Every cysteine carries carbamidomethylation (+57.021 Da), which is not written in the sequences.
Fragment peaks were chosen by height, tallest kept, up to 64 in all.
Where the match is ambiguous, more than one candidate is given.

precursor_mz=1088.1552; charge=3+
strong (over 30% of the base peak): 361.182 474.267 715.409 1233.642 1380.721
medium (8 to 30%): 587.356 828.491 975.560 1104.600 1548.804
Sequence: AGQSTEEEM(ox)YNNESAGPAFEEFLQLLGER
Match probability: 90%
Modified residues: oxidation on M9 | Formula: C139H208N36O53S | Calculated mass: 3261.4408 Da | Share of listed intensity explained: 100% | Protein: Signal-induced proliferation-associated 1-like protein 1 (Sipa1l1, Q8C0T5) | Organism: Mus musculus | Precursor neutral mass: 3261.444 Da
Peak identities: 361.182 -> y3, 474.267 -> y4, 587.356 -> y5, 715.409 -> y6, 828.491 -> y7, 975.560 -> y8, 1104.600 -> y9, 1233.642 -> y10, 1380.721 -> y11, 1548.804 -> y13

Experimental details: The sample comes from Mus musculus. Recorded for this sample: material: whole brain lysate immunoprecipitate; treatment: anti-Gαo IP, GDP; dose: 100 µM nucleotide; extract: gel plug in-gel tryptic digest. For digestion, trypsin was used. For these measurements the instrument was Q Exactive Plus.